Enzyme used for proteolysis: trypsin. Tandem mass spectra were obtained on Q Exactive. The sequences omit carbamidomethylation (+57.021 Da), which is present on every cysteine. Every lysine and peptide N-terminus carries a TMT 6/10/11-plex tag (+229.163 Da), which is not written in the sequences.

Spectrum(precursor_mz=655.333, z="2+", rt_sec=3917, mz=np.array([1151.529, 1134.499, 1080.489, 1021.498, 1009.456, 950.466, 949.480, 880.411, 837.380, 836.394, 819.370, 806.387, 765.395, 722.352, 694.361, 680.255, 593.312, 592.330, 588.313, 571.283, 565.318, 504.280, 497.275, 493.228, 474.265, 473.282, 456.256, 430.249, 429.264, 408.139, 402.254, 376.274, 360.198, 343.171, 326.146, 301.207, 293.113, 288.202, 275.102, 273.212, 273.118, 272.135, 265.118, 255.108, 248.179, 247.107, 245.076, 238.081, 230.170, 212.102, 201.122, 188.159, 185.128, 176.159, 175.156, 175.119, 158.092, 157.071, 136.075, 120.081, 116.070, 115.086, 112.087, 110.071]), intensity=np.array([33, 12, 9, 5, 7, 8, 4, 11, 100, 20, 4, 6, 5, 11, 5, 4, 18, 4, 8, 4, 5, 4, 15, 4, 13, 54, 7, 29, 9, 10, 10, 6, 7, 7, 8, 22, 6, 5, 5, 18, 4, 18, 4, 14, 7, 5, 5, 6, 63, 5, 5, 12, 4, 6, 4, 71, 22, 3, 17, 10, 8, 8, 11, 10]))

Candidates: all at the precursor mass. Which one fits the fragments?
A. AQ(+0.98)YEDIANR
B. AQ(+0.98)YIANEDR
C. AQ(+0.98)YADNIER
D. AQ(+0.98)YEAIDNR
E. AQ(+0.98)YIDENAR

A

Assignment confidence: 99%
Peak assignments: 112.087: imm R-17, 136.075: imm Y, 158.092: y1-17, 175.119: y1, 185.128: internal IA, 230.170: tag ion, 245.076: internal ED, 265.118: internal Q(+0.98)Y-28, 272.135: y2-17, 273.212: a1, 293.113: internal Q(+0.98)Y, 301.207: b1, 343.171: y3-17, 360.198: y3, 402.254: a2, 408.139: internal YED, 430.249: b2, 456.256: y4-17, 473.282: y4, 565.318: a3, 571.283: y5-17, 588.313: y5, 593.312: b3, 694.361: a4, 722.352: b4, 819.370: b5-18, 837.380: b5, 880.411: y7, 950.466: b6, 1009.456: y8, 1021.498: b7